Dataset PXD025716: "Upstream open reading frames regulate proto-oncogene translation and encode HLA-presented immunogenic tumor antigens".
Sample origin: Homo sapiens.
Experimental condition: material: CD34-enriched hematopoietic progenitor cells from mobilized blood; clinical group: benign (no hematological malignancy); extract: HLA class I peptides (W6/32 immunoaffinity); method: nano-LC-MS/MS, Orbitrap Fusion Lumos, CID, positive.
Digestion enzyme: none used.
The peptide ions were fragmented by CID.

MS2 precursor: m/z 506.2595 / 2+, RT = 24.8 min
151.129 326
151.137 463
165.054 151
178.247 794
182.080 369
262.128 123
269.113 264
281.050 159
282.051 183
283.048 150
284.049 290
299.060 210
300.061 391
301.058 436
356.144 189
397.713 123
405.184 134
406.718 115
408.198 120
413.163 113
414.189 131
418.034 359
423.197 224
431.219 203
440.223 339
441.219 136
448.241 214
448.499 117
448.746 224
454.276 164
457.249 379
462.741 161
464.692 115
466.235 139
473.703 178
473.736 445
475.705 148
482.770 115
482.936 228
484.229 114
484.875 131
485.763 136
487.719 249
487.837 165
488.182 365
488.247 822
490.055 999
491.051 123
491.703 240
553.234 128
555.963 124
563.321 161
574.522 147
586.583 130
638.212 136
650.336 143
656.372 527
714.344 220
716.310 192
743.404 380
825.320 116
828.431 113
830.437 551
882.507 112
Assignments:
y1	182.080
y2	269.113
y3	356.144
b8-H2O²⁺	406.718
b4	454.276
y8²⁺	462.741
b6	656.372
y6	714.344
b7	743.404
b8	830.437
Top hit: SPLRTTSSY
Probability: 0.99
Chemical formula: C43H70N12O16
Error: +1.2 ppm
Share of listed intensity explained: 19%
Bond coverage: 6 of 8
Species: Homo sapiens
Measured neutral mass: 1010.504 Da